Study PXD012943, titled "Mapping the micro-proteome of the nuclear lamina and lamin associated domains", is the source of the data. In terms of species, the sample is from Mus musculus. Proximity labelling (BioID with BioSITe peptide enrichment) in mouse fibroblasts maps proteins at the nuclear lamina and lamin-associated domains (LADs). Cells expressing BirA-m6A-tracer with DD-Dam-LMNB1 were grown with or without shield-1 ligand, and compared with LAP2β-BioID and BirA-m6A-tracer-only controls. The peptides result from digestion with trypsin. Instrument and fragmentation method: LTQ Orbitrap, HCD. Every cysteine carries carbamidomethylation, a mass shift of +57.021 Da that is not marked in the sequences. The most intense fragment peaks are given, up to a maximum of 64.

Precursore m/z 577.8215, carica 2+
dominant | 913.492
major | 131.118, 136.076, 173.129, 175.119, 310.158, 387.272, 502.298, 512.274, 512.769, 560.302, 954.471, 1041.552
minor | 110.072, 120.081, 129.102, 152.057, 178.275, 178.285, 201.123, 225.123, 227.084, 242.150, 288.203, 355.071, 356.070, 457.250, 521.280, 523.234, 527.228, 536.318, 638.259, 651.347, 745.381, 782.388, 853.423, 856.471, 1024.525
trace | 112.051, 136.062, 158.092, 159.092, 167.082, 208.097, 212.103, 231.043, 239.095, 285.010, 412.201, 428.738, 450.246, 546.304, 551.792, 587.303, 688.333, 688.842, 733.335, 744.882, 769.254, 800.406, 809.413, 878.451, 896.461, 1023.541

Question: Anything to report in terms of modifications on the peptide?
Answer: Yes. To be listed: biotinylation on K4.

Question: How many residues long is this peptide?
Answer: Its length is 8 residues.

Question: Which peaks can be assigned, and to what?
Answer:
- y1, 175.119
- y2, 288.203
- y3, 387.272
- y4, 502.298
- y5, 856.471
- y5++, 428.738
- y6, 913.492
- y6++, 457.250
- y7, 1041.552
- y7++, 521.280
- b2, 242.150
- y1-NH3, 158.092
- y6-NH3, 896.461
- y7-H2O, 1023.541
- y7-NH3, 1024.525
- y7-H2O++, 512.274
- y7-NH3++, 512.769
- b2-NH3, 225.123
- internal GK(+226.08), 412.201
- internal GK(+226.08)D, 527.228

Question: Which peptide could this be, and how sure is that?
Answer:
1. IQGK(+226.08)DVLR (90%)

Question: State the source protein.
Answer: Nuclear factor related to kappa-B-binding protein (Nfrkb, Q6PIJ4), residues 944 to 951.

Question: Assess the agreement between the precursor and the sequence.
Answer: The theoretical m/z is 577.8212, which gives an error of +0.6 ppm.